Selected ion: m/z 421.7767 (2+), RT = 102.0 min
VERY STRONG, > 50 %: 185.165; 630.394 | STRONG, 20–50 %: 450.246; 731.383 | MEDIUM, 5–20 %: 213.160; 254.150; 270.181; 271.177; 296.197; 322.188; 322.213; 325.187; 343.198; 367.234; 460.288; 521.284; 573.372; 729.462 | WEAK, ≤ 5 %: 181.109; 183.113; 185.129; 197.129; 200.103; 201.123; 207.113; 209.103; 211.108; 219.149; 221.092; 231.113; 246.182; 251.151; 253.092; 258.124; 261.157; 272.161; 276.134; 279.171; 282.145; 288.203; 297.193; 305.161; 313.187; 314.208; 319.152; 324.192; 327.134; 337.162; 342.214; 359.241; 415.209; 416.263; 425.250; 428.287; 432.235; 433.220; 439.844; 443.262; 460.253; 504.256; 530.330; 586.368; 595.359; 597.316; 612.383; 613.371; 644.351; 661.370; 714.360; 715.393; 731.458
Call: LVGLTAIR
Assignment confidence: 0.99
PTMs: none | Molecular formula: C38H71N11O10 | Theoretical neutral mass: 841.5385 Da | Explained intensity: 59% | Bond coverage: 6 of 7 | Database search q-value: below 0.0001 | From protein: LPS-assembly protein LptD central domain-containing protein (CT0523, Q8KF09) | Location: 628-635 | Protein's organism: Chlorobaculum tepidum | Precursor neutral mass: 841.539 Da | Order not fixed by the main ion series: I7-R8
Assigned peaks:
* 288.203 = y2
* 359.241 = y3
* 460.288 = y4
* 573.372 = y5
* 630.394 = y6
* 729.462 = y7
* 213.160 = b2
* 270.181 = b3
* 271.177 = y2-NH3
* 342.214 = y3-NH3
* 443.262 = y4-NH3
* 612.383 = y6-H2O
* 613.371 = y6-NH3
* 185.165 = a2
* 185.129 = int AI
* 254.150 = int GLT-H2O
* 272.161 = int GLT
* 343.198 = int GLTA

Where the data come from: The sample is from Chlorobaculum tepidum TLS. The sample: material: whole cell lysate; time: 20 hours post incubation. Digestion of the proteins employed trypsin. The fragments were produced by HCD.